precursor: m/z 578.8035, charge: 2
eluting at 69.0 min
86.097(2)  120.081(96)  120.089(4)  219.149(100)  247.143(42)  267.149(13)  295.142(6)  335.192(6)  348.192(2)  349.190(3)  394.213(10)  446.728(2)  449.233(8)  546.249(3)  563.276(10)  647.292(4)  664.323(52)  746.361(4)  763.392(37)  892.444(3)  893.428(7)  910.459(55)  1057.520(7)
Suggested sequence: VFFVTNNSTK [confident, 99%]
Monoisotopic mass: 1155.5924 Da
Precursor mass error: +0.0 ppm
Residues the ladder does not order: S8-K10
Peak assignments: 120.08 F immonium, 219.15 a2+, 247.14 b2+, 267.15 int FF-CO, 295.14 int FF, 335.19 y3+, 348.19 int FVT, 394.21 b3+, 446.73 y8-H2O++, 449.23 y4+, 546.25 y5-NH3+, 563.28 y5+, 647.29 y6-NH3+, 664.32 y6+, 746.36 y7-NH3+, 763.39 y7+, 892.44 y8-H2O+, 893.43 y8-NH3+, 910.46 y8+, 1057.52 y9+

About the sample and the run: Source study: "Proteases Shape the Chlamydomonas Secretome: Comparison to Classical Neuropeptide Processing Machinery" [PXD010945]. Sample organism: Chlamydomonas reinhardtii. The sample: material: soluble secretome of mating gametes; extract: SDS-PAGE gel slice, tryptic digest. The proteins were cleaved with trypsin. The mass spectrometer was Orbitrap Fusion.